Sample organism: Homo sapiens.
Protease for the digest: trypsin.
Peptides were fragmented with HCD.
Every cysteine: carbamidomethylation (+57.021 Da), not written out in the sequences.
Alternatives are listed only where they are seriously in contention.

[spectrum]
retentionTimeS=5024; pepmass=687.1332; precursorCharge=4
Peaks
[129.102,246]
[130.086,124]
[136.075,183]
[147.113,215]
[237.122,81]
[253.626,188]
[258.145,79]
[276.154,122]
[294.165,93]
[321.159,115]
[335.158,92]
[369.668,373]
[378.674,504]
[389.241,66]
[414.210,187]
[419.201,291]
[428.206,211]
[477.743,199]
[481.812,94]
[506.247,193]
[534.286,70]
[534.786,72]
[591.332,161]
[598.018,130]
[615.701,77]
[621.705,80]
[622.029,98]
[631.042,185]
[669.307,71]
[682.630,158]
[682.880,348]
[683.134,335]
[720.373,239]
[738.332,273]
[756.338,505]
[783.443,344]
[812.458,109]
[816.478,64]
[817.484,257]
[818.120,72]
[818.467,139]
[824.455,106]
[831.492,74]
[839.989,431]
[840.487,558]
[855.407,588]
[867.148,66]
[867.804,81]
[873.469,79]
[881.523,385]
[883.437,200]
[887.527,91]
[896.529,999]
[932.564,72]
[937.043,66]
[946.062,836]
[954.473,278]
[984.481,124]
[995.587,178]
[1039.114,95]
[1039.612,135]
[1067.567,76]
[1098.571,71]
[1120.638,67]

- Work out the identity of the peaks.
  y1 +K at 147.113, y2 +E at 276.154, y3 +L at 389.241, y5 +TT at 591.332, y6 +E at 720.373, y7 +Y at 883.437, y8 +T at 984.481, y13++ at 783.443, y14++ +L at 839.989, y15++ +L at 896.529, y15+++ at 598.018, y16++ +V at 946.062, y16+++ at 631.042, y17++ +V at 995.587, y18++ +S at 1039.114, y19++ +Y at 1120.638, y21+++ +PD at 818.120, b2 +RH at 294.165, b4 +PD at 506.247, b4++ at 253.626, b5 +Y at 669.307, b5++ at 335.158, b6 +S at 756.338, b6++ at 378.674, b7 +V at 855.407, b7++ at 428.206, b8 +V at 954.473, b8++ at 477.743, b9 +L at 1067.567, b9++ at 534.286, b14++ at 817.484, b15++ +K at 881.523, b16+++ +T at 621.705, b22+++ at 867.148, y1-H2O at 129.102, y1-NH3 at 130.086, y2-H2O at 258.145, y15-H2O++ at 887.527, b6-H2O at 738.332, b6-H2O++ at 369.668, b7-H2O++ at 419.201, precursor-H2O++++ at 682.630, precursor-NH3++++ at 682.880, immonium Y at 136.075, b9++ isotope at 534.786, precursor-NH3++++ isotope at 683.134, y14++ isotope at 840.487, y18++ isotope at 1039.612

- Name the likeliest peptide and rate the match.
  RHPDYSVVLLLRLAKTYETTLEK (prob. 99%)

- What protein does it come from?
  Albumin (ALB, P02768), residues 361 to 383.